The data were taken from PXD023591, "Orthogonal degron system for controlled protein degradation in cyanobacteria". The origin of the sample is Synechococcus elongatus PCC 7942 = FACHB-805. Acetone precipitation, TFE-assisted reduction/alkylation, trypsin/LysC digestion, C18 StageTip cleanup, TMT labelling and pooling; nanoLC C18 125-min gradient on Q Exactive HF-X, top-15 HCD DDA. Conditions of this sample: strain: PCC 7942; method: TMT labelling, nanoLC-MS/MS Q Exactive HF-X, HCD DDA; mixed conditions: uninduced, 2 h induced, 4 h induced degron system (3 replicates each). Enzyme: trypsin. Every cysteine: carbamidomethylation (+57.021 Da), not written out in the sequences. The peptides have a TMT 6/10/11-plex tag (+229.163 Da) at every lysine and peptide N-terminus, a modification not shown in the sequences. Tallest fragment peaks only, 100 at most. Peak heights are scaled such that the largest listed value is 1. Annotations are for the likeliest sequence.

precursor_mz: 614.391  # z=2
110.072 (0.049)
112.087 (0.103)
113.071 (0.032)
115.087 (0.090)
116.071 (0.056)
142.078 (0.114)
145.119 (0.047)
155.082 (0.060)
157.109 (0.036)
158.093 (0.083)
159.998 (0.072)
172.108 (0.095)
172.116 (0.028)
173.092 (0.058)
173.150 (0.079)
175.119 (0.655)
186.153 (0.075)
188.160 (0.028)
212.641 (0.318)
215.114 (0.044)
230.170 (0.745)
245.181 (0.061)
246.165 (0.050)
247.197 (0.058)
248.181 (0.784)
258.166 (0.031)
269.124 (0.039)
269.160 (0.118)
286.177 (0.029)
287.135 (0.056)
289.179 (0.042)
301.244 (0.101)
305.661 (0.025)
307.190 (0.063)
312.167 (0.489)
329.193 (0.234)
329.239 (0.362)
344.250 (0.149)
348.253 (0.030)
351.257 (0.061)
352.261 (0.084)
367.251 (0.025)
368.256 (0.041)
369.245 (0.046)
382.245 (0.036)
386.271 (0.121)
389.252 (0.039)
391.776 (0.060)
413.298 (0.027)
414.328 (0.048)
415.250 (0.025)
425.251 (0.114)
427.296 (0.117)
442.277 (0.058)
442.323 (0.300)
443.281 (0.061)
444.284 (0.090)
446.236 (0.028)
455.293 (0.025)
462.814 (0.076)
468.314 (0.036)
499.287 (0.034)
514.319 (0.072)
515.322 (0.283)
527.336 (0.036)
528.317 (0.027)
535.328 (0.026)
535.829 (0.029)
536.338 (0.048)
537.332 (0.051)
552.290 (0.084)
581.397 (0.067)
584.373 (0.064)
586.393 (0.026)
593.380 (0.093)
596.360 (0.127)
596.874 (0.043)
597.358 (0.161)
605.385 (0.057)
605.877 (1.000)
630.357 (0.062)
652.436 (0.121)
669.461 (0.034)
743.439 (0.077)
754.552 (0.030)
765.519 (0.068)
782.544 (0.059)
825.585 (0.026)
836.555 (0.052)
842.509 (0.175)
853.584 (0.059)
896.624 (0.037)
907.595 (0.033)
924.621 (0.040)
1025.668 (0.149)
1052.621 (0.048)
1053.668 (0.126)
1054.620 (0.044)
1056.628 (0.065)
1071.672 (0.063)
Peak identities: 112.087 imm(R-NH3); 157.109 y1-H2O; 158.093 y1-NH3; 175.119 y1; 230.170 tag ion; 287.135 y2-NH3; 386.271 b1; 391.776 b5 2+; 427.296 b6 2+; 446.236 y4; 462.814 b7 2+; 468.314 b2-NH3; 527.336 b8 2+; 581.397 b3-NH3; 605.385 precursor-H2O 2+; 605.877 precursor-NH3 2+; 630.357 y6; 652.436 b4-NH3; 669.461 b4; 743.439 y7; 754.552 a5; 765.519 b5-NH3; 782.544 b5; 825.585 a6; 836.555 b6-NH3; 842.509 y8; 853.584 b6; 896.624 a7; 907.595 b7-NH3; 924.621 b7; 1025.668 a8; 1053.668 b8
Proposed sequence: RVIAIAAER
Probability: 0.99
Calculated monoisotopic mass: 1226.7662 Da
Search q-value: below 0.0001
Neutral mass: 1226.767 Da
Residues whose order the peaks leave open: none